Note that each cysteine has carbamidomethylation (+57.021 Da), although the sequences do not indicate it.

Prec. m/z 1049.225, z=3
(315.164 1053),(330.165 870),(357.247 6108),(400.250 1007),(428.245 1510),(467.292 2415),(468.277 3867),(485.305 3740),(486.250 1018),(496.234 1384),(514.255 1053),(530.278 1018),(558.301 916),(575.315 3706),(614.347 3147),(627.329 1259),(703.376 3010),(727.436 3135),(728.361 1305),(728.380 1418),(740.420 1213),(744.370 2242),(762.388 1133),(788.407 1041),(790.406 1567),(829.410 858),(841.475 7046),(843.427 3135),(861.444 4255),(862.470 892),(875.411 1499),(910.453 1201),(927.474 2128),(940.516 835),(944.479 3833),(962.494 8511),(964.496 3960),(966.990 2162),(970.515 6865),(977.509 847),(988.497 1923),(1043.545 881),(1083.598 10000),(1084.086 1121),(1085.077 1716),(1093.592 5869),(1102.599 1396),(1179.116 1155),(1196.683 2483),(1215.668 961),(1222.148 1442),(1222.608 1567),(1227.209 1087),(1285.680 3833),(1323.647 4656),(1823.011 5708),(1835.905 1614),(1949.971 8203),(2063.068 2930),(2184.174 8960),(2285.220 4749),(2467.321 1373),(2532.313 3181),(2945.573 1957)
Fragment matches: 357.247 = y3; 485.305 = y4; 614.347 = y5; 727.436 = y6; 841.475 = y7; 970.515 = y8; 1083.598 = y9; 1196.683 = y10; 1823.011 = y16; 2184.174 = y19; 2285.220 = y20; 1222.148 = y22²⁺; 2945.573 = y26; 315.164 = b3; 428.245 = b4; 575.315 = b5; 703.376 = b6; 790.406 = b7; 861.444 = b8; 962.494 = b9; 1222.608 = b11; 1323.647 = b12; 1949.971 = b18; 2063.068 = b19; 2532.313 = b23; 467.292 = y4-H2O; 468.277 = y4-NH3; 1084.086 = y19-NH3²⁺; 843.427 = b8-H2O; 944.479 = b9-H2O; 1043.545 = parent-NH3³⁺; 330.165 = internal-LSE; 627.329 = internal-PSLSEL
Hits:
#1 TVNLFQSATPYTPSLSELIIENIEQPLK, 99%
Theoretical neutral mass: 3144.6594 Da | Bond coverage: 18 of 27 | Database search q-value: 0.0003 | Measured neutral mass: 3144.653 Da | Order not fixed by the main ion series: T1-V2, P10-Y11, P13-L18, P26-K28

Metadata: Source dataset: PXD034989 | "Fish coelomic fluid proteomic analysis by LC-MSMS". Peptides were generated by digestion with trypsin. The instrument in this experiment was timsTOF Pro.